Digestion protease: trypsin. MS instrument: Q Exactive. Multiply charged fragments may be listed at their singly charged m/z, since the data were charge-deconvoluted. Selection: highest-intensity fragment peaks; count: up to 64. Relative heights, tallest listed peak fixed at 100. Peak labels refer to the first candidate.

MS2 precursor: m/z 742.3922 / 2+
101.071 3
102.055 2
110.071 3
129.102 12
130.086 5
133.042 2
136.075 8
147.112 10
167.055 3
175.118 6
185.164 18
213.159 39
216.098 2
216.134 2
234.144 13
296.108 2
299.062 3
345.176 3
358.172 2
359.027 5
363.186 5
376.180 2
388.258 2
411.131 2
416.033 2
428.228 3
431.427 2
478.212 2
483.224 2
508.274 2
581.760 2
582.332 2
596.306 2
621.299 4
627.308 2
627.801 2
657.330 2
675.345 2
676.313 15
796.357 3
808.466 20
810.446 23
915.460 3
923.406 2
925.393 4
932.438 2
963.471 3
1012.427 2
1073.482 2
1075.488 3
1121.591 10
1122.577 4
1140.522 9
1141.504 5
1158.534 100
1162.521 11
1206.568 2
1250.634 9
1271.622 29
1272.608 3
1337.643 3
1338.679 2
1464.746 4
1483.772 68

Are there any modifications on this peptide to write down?
Negative.

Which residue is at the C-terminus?
The residue is lysine (K).

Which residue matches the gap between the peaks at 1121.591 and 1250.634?
The peaks are 129.043 apart, matching glutamate (E) with residue mass 129.043.

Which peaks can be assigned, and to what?
147.112 is y1 | 234.144 is y2 | 363.186 is y3 | 478.212 is y4 | 676.313 is y6 | 1158.534 is y10 | 1271.622 is y11 | 213.159 is b2 | 808.466 is b7 | 1121.591 is b10 | 1250.634 is b11 | 129.102 is y1-18 | 130.086 is y1-17 | 216.134 is y2-18 | 345.176 is y3-18 | 1140.522 is y10-18 | 1141.504 is y10-17 | 627.308 is y11-18(2+) | 627.801 is y11-17(2+) | 185.164 is a2 | 1483.772 is precursor | 102.055 is E immonium

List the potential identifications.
{"LVIPNRDPTDESK": 0.99}